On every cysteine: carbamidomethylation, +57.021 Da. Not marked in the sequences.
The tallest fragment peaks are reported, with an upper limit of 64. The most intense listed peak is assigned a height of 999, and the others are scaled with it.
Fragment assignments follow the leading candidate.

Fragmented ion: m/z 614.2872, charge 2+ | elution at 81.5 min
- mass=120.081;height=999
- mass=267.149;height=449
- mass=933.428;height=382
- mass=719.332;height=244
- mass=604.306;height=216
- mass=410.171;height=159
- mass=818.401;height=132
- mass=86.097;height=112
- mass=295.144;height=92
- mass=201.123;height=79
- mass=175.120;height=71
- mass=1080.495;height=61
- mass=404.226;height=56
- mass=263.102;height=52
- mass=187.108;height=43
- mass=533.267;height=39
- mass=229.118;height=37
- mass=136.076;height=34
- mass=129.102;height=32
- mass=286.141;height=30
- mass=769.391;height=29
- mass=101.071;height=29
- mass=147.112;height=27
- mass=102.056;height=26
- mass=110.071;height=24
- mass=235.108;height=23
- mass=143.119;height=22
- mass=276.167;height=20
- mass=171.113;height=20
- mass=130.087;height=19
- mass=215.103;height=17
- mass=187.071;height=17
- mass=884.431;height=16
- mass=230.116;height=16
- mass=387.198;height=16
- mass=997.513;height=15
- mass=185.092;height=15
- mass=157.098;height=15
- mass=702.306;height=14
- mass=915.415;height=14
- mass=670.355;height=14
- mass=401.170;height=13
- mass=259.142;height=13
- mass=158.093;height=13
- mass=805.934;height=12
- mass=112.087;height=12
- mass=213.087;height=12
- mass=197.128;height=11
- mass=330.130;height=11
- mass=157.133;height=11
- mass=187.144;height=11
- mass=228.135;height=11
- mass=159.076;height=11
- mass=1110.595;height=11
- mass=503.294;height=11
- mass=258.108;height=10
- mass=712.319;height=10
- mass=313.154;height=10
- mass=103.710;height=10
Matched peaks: 101.071 [Q immonium], 102.056 [E immonium], 112.087 [R-NH3 immonium], 120.081 [F immonium], 158.093 [y1-NH3], 159.076 [int DA-CO], 175.120 [y1], 187.071 [int DA], 187.108 [int DV-CO], 215.103 [int DV], 230.116 [int QT], 235.108 [int FD-CO], 258.108 [int EQ], 259.142 [y2-NH3], 263.102 [int FD], 267.149 [a2], 276.167 [y2], 286.141 [int VDA], 295.144 [b2], 330.130 [int DVD], 387.198 [y3-NH3], 401.170 [int DVDA], 404.226 [y3], 410.171 [b3], 533.267 [y4], 604.306 [y5], 702.306 [y6-NH3], 719.332 [y6], 818.401 [y7], 915.415 [y8-H2O], 933.428 [y8], 1080.495 [y9]
Likeliest peptide: FFDVDAEQTR, probability 0.99
Modified residues: none; Bonds covered: 9 of 9

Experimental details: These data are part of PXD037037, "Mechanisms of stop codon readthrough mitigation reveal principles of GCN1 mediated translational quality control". Species listed for the study: Caenorhabditis elegans and Homo sapiens. Digestion: trypsin. Precursors were fragmented using HCD; instrument: Q Exactive HF.